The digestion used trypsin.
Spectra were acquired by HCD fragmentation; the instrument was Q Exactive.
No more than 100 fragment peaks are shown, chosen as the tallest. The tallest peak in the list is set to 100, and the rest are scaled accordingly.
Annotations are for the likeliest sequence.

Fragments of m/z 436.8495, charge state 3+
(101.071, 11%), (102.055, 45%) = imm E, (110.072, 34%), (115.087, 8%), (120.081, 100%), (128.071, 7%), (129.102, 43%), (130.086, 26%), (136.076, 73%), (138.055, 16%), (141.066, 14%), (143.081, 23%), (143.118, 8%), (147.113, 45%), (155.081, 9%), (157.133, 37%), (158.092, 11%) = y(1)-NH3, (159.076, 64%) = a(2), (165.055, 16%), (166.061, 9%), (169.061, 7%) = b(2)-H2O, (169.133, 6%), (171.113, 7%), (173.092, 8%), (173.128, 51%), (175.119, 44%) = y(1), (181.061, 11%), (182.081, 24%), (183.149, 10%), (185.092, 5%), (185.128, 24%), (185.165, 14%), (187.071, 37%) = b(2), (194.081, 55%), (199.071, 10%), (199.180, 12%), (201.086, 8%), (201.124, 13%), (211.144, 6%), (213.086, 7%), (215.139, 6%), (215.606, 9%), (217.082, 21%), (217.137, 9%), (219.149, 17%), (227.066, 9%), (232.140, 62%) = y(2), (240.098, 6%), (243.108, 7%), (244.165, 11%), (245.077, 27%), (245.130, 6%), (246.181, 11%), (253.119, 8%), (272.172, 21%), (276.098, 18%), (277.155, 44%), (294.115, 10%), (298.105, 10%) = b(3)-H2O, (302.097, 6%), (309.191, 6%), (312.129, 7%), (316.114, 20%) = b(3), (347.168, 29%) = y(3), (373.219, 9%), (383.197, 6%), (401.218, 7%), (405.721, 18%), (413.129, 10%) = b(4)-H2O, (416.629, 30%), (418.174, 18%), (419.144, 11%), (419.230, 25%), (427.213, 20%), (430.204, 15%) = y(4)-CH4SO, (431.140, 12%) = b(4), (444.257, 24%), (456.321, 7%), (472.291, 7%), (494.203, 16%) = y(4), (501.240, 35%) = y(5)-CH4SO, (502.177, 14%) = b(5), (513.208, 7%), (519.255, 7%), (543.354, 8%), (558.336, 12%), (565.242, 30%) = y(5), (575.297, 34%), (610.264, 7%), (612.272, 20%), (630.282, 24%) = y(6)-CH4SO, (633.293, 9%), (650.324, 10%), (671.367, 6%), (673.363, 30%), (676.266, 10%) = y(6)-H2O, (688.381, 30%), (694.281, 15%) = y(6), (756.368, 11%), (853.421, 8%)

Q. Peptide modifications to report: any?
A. Yes, it is modified: oxidation on M9.

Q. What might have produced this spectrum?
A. DAEDALEAM[+15.9949]DGR
ID confidence: confident

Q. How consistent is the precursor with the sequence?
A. The theoretical m/z is 436.8506, which gives an error of -2.5 ppm.

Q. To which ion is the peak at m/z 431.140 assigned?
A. The peak at m/z 431.140 is b(4): the first 4 residues (DAED), charge 1+.

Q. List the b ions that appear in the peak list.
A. b2, b3, b4 and b5.